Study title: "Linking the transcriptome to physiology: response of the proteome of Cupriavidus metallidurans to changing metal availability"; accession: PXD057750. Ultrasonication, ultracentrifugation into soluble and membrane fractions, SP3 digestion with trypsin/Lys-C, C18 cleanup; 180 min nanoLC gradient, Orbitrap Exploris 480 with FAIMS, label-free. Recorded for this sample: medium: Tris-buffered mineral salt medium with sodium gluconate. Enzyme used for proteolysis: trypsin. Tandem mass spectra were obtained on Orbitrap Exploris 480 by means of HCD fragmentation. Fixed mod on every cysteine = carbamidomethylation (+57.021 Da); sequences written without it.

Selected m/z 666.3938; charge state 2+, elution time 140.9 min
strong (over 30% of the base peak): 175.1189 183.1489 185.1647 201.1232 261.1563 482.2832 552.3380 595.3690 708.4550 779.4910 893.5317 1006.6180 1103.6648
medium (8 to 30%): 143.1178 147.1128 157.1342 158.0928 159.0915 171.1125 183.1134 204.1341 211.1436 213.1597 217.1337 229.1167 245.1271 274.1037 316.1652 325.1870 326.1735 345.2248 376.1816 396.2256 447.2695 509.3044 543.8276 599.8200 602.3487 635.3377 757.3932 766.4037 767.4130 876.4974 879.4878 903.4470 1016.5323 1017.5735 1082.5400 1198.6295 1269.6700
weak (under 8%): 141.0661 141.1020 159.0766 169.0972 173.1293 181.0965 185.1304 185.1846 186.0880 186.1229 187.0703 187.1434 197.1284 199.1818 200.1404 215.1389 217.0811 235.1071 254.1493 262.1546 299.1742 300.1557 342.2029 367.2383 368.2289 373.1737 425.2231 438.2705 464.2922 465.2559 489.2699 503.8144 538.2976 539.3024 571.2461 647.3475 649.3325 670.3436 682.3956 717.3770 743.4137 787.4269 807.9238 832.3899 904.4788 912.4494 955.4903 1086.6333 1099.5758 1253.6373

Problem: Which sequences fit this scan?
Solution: DLPLNALLHGLR, confident, 99%

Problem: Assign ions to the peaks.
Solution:
893.5317 y8
201.1232 a2
183.1489 internal LP-CO
552.3380 y10^2+
1103.6648 y10
779.4910 y7
1006.6180 y9
595.3690 y5
482.2832 y4
175.1189 y1
708.4550 y6
325.1870 internal PLN
211.1436 internal LP
345.2248 y3
229.1167 b2
396.2256 internal PLNA
447.2695 y8^2+
543.8276 y10-NH3^2+
326.1735 b3
157.1342 internal AL-CO
171.1125 internal GL
143.1178 internal GL-CO
158.0928 y1-NH3
876.4974 y8-NH3
503.8144 y9^2+
465.2559 y4-NH3
299.1742 internal LNA
185.1304 internal AL
186.0880 internal NA
1086.6333 y10-NH3
438.2705 internal LPLN

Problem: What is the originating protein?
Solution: UDP-N-acetylmuramoylalanine--D-glutamate ligase (murD, Q1LIM4), residues 342 to 353.

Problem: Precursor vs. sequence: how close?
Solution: The deviation from the calculated m/z of 666.3933 is +0.7 ppm.

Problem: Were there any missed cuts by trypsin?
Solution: Missed cleavages: none.